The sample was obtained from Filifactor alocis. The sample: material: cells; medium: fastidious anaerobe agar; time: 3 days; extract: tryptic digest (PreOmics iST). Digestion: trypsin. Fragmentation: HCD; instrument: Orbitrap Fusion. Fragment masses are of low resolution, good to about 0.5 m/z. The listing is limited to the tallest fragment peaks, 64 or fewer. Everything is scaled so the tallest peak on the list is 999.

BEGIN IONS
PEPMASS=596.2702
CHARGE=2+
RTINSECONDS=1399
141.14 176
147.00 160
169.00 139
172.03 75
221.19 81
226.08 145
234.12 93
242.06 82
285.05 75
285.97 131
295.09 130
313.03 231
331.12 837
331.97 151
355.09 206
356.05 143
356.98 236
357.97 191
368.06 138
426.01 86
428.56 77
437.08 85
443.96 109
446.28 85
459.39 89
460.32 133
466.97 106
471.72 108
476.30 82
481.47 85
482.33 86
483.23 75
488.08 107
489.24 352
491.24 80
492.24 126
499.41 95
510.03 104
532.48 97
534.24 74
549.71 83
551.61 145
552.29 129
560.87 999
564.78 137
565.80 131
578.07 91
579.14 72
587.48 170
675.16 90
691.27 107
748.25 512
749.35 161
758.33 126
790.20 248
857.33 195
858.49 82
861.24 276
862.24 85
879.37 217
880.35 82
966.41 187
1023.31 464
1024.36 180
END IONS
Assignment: APGSMGSASDPSK [99%]
Mass error: +1.8 ppm
Matched intensity: 50%
Cleavages seen: 10 of 12
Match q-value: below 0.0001
Organism: Filifactor alocis
Precursor neutral mass: 1190.526 Da
Order taken from the database: S7-S9
Matched peaks: 560.87: y12^2 | 331.12: y3 | 748.25: y8 | 1023.31: y11 | 861.24: b10 | 313.03: b4 | 879.37: y9 | 966.41: y10 | 1024.36: y11 iso1 | 749.35: y8 iso1 | 147.00: y1 | 226.08: b3 | 169.00: b2 | 295.09: b4-18 | 443.96: b5 | 691.27: y7 | 234.12: y2 | 426.01: b5-18 | 446.28: y4 | 880.35: y9 iso1 | 285.05: a4